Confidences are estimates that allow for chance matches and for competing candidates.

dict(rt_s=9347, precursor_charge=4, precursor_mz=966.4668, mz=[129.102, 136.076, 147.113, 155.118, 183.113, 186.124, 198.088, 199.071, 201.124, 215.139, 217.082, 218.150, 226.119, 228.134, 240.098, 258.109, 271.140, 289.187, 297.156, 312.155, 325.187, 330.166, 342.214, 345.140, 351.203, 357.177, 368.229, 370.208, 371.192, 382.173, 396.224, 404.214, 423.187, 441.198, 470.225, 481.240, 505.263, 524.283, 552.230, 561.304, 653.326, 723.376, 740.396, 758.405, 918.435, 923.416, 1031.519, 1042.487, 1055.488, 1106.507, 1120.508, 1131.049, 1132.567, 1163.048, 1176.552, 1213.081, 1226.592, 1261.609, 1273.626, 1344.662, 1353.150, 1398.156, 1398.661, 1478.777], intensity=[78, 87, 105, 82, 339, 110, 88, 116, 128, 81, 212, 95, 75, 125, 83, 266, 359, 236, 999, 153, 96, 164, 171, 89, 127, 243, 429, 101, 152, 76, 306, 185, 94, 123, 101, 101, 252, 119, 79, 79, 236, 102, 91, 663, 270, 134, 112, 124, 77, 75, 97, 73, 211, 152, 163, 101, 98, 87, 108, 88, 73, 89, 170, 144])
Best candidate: [+26.0157]-VGNVQELSELSEQVLETLHDAM[+15.9949]HETLC[+57.0215]PGVTDAAK, 0.85
Precursor error: -0.5 ppm
Intensity explained: 74%
Bond coverage: 18 of 34
Protein's organism: Homo sapiens
Interpreted peaks:
129.10,y1-H2O
147.11,y1
155.12,a2
183.11,b2
199.07,int(SE-H2O)
201.12,y2-NH3
215.14,int(TL)
217.08,int(SE)
218.15,y2
228.13,int(VQ)
240.10,int(QE-H2O)
258.11,int(QE)
271.14,int(GNV)
289.19,y3
297.16,b3
312.16,int(ELS-H2O)
330.17,int(ELS)
345.14,int(SEQ)
357.18,int(VQE)
368.23,a4
371.19,y8-NH3^2
396.22,b4
404.21,y4
470.23,int(PGVTD)
481.24,int(ETLH)
505.26,y5
524.28,b5
653.33,b6
740.40,y8-H2O
758.41,y8
918.44,y9
1031.52,y10
1106.51,y20^2
1131.05,y21-CH4SO^2
1132.57,y11
1163.05,y21^2
1261.61,y12
1398.66,y13

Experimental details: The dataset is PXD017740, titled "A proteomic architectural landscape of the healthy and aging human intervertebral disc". Source organism: Homo sapiens. Conditions of this sample: material: intervertebral disc; extract: 4M guanidine hydrochloride extract, tryptic peptides; fraction: high pH reversed-phase fraction 2. Protein cleavage by trypsin. The measurements used Orbitrap Fusion Lumos as the mass spectrometer and HCD for fragmentation.